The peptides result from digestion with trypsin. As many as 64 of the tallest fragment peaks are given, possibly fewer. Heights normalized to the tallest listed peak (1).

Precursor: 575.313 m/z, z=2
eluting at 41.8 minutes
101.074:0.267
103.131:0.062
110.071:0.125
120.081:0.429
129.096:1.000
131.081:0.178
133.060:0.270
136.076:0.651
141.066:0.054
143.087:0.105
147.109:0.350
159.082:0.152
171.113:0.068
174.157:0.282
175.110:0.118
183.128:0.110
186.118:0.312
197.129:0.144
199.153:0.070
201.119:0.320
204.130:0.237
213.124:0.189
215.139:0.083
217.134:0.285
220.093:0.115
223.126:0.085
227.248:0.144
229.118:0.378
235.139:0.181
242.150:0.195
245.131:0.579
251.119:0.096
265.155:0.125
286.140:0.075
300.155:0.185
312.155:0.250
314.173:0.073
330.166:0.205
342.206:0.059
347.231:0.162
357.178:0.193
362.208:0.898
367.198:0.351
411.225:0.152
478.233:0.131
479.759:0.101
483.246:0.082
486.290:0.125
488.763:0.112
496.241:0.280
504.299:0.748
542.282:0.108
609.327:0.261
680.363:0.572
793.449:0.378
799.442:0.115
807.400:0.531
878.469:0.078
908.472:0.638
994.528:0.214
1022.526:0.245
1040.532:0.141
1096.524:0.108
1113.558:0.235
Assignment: GALDLAIEYGK
Conf.: 99%
Other candidates: none close
Share of listed intensity explained: 25% | Precursor neutral mass: 1148.611 Da | Order taken from the database: G1-L3, Y9-K11
Interpreted peaks: 136.076 imm. Y, 242.150 b3, 300.155 internal ALD, 314.173 internal AIE, 357.178 b4, 367.198 y3, 478.233 y4-H2O, 496.241 y4, 609.327 y5, 680.363 y6, 793.449 y7, 908.472 y8